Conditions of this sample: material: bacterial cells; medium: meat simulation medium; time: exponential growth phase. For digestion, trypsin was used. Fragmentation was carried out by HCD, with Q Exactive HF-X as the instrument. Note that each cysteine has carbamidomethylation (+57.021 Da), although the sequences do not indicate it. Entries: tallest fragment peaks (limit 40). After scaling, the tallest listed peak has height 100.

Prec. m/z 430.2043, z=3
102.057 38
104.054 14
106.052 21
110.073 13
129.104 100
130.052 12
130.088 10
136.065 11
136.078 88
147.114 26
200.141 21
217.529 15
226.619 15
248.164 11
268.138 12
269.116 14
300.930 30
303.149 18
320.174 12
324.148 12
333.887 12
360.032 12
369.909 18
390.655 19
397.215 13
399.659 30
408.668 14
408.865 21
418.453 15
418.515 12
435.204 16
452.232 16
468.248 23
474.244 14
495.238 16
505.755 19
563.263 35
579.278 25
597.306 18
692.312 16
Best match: YRDQEEAKYS
ID confidence: confident
Mods: none
Chemical formula: C55H81N15O21
Calculated mass: 1287.5731 Da
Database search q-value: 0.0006
Source protein: Hydrolase (RAK27_00970, A0AAW9JNQ7)
Protein positions: 219-228
Annotation:
ion	m/z
E immonium	102.057
y1	106.052
Y immonium	136.078
y2	269.116
b2-NH3	303.149
b2	320.174
y3	397.215
b3	435.204
y4	468.248
b4	563.263
y5-H2O	579.278
y5	597.306
b5	692.312